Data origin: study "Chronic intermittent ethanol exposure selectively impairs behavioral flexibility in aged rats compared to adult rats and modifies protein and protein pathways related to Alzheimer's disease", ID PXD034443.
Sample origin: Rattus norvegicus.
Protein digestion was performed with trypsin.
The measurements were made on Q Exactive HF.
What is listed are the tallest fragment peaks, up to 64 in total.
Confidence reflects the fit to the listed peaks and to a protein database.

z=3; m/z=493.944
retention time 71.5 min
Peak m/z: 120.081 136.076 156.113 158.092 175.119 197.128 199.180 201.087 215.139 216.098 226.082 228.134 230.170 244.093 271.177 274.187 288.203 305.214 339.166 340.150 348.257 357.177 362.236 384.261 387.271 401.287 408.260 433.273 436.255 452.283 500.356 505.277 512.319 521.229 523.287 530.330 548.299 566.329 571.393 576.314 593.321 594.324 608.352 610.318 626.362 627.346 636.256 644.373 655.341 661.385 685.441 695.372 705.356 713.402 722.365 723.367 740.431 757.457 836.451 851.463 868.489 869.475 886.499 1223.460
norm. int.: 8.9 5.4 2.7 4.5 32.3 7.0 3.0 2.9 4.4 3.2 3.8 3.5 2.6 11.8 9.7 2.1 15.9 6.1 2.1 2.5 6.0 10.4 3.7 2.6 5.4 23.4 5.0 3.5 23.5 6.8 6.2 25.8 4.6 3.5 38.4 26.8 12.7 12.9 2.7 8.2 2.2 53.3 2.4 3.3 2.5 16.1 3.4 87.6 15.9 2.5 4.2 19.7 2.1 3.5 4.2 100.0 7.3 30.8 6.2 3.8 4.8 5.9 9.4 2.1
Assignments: y1 at 175.12 | y2 at 288.20 | y3 at 401.29 | y4 at 530.33 | y5 at 644.37 | y6 at 757.46 | y7 at 886.50 | b1 at 436.26 | b2 at 523.29 | b3 at 594.32 | b4 at 723.37 | b5 at 836.45 | y1-NH3 at 158.09 | y2-NH3 at 271.18 | y3-NH3 at 384.26 | y4-H2O at 512.32 | y5-H2O at 626.36 | y5-NH3 at 627.35 | y6-NH3 at 740.43 | y7-H2O at 868.49 | y7-NH3 at 869.48 | b2-H2O at 505.28 | b3-H2O at 576.31 | b4-H2O at 705.36 | a1 at 408.26 | a3 at 566.33 | a4 at 695.37 | int(AE) at 201.09 | int(NE-CO) at 216.10 | int(NE-H2O) at 226.08 | int(IN) at 228.13 | int(NE) at 244.09 | int(EIN-H2O) at 339.17 | int(EIN) at 357.18 | cleaved tag at 305.21
Sequence: [TMTpro]-MSAEINEIIR
Reliability: high, 99%
PTMs: a TMTpro tag on the N-terminus | Bonds covered: 9 of 9 | Protein match: Vinculin (Vcl, P85972) | Residues: 237-246 | Organism: Rattus norvegicus | Neutral mass: 1478.810 Da